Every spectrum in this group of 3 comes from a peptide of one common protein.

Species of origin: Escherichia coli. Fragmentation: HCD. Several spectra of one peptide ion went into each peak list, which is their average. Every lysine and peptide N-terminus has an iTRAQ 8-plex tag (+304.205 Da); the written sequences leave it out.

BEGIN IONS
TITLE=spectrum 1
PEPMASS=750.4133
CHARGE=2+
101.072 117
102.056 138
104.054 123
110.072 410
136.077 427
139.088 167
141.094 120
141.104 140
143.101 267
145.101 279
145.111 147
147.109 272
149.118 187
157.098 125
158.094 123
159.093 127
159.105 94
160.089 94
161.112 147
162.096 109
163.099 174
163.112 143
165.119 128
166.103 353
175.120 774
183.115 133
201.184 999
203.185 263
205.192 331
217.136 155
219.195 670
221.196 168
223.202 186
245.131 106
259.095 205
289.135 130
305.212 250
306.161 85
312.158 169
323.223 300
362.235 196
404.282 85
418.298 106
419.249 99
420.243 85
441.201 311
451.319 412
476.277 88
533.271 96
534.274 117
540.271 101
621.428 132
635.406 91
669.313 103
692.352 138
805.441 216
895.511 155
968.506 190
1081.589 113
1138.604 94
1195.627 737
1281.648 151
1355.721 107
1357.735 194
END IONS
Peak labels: 175.120 is y1; 306.161 is y2; 419.249 is y3; 895.511 is y7; 1138.604 is y9; 362.235 is b1; 476.277 is b2; 692.352 is b4; 805.441 is b5; 968.506 is b6; 1081.589 is b7; 158.094 is y1-NH3; 289.135 is y2-NH3; 102.056 is imm E; 104.054 is imm M; 136.077 is imm Y; 305.212 is intact tag
Candidate peptides: {"GNESIYLLMR": "near certain, 99%"}

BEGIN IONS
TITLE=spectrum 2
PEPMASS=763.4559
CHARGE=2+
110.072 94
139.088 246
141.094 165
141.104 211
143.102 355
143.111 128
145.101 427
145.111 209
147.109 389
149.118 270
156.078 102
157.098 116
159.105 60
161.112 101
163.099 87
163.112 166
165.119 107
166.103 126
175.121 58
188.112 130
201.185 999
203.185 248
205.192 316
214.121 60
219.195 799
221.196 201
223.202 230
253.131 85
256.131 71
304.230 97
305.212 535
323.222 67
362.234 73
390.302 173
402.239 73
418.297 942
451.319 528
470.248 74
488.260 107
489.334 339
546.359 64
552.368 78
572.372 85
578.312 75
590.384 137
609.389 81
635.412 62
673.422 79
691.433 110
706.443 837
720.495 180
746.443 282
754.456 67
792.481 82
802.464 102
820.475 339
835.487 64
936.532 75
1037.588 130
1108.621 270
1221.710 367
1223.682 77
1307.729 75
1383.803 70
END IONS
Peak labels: 451.319 is y1; 552.368 is y2; 609.389 is y3; 706.443 is y4; 835.487 is y5; 936.532 is y6; 1037.588 is y7; 1108.621 is y8; 418.297 is b1; 489.334 is b2; 590.384 is b3; 691.433 is b4; 820.475 is b5; 572.372 is b3-H2O; 673.422 is b4-H2O; 802.464 is b5-H2O; 390.302 is a1; 792.481 is a5; 754.456 is parent-H2O²⁺; 256.131 is int. PGT; 305.212 is intact tag
Candidate peptides: {"IATTEPGTK": "near certain, 99%"}

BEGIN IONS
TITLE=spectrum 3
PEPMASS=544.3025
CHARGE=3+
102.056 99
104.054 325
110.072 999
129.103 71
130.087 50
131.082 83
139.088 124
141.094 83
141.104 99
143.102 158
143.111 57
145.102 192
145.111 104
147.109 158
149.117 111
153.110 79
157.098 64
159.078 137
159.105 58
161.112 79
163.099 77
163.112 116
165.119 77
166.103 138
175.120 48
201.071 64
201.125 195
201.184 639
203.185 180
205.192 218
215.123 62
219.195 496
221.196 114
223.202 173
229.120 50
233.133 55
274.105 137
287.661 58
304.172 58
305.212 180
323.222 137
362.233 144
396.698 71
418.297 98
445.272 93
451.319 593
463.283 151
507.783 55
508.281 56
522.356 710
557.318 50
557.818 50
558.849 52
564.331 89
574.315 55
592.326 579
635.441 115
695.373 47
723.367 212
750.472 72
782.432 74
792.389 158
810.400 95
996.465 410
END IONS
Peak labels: 451.319 is y1; 522.356 is y2; 635.441 is y3; 750.472 is y4; 362.233 is b1; 463.283 is b2; 592.326 is b3; 723.367 is b4; 810.400 is b5; 996.465 is b7; 445.272 is b2-H2O; 574.315 is b3-H2O; 792.389 is b5-H2O; 564.331 is a3; 695.373 is a4; 274.105 is int. SAD; 102.056 is imm E; 104.054 is imm M; 305.212 is intact tag
Candidate peptides: {"GTEMSADIAK": "near certain, 99%"}

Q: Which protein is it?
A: Periplasmic pH-dependent serine endoprotease DegQ (degQ, P39099).

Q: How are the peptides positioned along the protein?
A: GTEMSADIAK (273-282), IATTEPGTK (332-340), GNESIYLLMR (446-455).

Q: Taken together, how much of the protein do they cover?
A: 6% of the protein: 29 of 455 residues.